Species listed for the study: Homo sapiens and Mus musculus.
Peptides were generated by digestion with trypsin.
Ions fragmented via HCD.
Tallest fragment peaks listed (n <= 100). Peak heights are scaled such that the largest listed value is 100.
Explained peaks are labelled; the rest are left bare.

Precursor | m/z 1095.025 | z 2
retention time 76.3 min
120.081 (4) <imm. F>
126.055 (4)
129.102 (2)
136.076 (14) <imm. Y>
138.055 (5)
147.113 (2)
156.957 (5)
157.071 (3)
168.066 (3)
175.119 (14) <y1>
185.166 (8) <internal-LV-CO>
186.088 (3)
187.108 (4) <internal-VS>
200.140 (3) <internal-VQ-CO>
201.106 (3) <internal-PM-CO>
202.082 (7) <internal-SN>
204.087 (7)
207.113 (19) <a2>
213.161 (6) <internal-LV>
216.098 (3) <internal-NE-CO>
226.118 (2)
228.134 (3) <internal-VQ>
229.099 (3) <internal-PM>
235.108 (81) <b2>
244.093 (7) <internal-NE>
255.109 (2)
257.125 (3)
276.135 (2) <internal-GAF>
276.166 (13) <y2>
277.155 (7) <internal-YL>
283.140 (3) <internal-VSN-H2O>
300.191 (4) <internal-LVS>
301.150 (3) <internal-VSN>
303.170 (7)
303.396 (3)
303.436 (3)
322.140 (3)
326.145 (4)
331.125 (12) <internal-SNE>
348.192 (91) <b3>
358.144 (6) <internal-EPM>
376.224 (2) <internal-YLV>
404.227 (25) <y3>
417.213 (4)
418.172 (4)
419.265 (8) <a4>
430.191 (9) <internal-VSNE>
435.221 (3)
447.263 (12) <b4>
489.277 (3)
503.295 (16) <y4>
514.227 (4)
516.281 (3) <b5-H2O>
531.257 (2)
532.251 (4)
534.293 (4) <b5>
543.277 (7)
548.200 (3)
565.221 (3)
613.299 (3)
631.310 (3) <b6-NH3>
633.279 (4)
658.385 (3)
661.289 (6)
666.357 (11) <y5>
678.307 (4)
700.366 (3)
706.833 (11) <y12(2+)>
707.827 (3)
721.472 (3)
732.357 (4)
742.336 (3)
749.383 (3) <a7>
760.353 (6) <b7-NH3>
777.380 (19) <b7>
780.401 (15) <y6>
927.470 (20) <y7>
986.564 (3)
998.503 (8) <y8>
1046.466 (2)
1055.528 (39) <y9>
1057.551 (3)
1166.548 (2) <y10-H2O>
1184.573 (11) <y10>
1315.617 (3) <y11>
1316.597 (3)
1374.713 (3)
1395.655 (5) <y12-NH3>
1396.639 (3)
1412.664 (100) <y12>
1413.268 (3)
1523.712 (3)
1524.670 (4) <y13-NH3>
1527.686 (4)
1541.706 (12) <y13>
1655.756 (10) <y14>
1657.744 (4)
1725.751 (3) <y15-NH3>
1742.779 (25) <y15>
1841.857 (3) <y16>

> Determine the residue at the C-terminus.
Residue: arginine (R).

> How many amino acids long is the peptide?
Length: 19 residues.

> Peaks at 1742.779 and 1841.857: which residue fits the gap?
The spacing of 99.078 matches valine (V), whose residue mass is 99.068.

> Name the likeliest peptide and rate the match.
  AYLVSNEPMEGAFNYVQTR, secure

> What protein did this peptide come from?
Prolactin-inducible protein homolog (Pip, P02816, Mus musculus), residues 70 to 88.

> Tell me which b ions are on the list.
b2, b3, b4, b5 and b7.

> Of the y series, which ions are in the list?
y1, y2, y3, y4, y5, y6, y7, y8, y9, y10, y11, y12, y13, y14, y15 and y16.

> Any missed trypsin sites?
No missed cleavages.